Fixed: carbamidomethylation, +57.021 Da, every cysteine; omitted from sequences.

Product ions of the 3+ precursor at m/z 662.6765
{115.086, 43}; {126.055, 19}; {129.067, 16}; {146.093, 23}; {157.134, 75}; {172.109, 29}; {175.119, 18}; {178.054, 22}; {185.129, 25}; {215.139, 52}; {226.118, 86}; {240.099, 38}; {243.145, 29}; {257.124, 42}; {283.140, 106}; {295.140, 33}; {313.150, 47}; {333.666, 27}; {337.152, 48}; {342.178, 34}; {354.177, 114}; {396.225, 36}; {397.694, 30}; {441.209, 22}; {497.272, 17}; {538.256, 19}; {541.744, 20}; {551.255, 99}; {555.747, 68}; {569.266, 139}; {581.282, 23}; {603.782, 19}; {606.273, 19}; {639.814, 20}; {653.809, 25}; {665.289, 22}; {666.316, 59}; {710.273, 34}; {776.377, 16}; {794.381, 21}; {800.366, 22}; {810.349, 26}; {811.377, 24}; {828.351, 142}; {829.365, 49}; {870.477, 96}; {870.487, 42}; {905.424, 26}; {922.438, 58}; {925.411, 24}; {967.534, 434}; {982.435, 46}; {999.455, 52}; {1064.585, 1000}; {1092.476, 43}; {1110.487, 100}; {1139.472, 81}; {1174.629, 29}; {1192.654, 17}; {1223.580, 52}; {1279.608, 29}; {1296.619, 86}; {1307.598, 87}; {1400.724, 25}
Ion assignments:
- y10, 1064.59
- y9, 967.53
- b5, 569.27
- b3, 354.18
- b5-H2O, 551.26
- y8, 870.48
- internal-QP, 226.12
- b6, 666.32
- b8, 922.44
- b3-NH3, 337.15
- internal-QPS, 313.15
- b2, 257.12
- b2-NH3, 240.10
- internal-QPS-H2O, 295.14
- y11-H2O, 1174.63
- y13-NH3, 1400.72
- b4, 441.21
- b7, 794.38
- y1, 175.12
- y11, 1192.65
- b7-H2O, 776.38
Proposed peptide: QQPSQPQQPPPTQQAVAR
Match confidence: very strong
Competing matches: n/a
Precursor error: -0.1 ppm
Cleavages seen: 10 of 17
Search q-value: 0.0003
Taxon: Homo sapiens
Measured neutral mass: 1985.008 Da
Specificity: one end was not made by the enzyme
Stretches of unproven order: P11-A17

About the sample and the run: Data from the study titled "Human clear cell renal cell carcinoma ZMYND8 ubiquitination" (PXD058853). Taxon: Homo sapiens. Experimental condition: strain: HEK293T; material: cell lysate immunoprecipitate; genotype: overexpression of tagged ZMYND8, ubiquitin and SPOP. Proteolysis: trypsin. Mass spectrometer: LTQ Orbitrap Elite. These are deconvoluted peaks, so an ion of higher charge, the precursor included, can appear at its 1+ m/z.